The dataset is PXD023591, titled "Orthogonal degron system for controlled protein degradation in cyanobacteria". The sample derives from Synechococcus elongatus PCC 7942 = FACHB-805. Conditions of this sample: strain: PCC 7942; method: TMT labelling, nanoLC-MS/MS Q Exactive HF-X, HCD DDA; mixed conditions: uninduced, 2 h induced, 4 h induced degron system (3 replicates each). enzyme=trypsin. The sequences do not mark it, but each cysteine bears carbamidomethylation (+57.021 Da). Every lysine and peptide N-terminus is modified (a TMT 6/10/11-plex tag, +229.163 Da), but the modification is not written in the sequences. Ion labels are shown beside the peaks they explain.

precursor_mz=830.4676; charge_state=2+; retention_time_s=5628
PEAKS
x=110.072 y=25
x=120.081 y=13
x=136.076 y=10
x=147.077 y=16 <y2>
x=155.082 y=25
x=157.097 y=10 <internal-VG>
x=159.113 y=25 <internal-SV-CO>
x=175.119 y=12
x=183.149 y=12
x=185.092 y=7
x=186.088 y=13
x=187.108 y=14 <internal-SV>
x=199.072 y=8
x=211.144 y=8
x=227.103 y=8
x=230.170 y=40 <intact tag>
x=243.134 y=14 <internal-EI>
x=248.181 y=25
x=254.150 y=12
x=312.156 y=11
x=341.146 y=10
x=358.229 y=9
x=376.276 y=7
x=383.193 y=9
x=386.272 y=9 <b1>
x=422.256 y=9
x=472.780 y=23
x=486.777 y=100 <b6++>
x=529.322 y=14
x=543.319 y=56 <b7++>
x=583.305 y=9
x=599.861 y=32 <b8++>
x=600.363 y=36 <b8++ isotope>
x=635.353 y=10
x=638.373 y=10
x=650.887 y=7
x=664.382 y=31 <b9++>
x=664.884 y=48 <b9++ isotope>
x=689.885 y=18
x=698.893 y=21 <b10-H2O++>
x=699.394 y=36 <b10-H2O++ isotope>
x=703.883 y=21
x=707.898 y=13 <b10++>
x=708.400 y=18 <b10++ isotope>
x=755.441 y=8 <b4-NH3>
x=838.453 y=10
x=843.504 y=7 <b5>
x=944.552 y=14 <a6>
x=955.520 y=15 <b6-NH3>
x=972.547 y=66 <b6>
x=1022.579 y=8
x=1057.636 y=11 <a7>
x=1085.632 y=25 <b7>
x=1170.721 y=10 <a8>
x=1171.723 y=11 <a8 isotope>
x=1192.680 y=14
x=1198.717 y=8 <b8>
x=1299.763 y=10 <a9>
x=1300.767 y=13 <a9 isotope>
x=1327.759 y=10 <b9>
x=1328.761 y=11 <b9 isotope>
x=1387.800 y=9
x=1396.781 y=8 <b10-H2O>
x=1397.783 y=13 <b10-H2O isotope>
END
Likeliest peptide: RWTVAEILESVGA
ID confidence: 99%
Calculated monoisotopic mass: 1658.9195 Da
Bond coverage: 8 of 12
From protein: Small ribosomal subunit protein uS17 (rpsQ, Q31L16)
Residues: 70-82
Neutral mass: 1658.921 Da
Order not fixed by the main ion series: W2-A5, G12-A13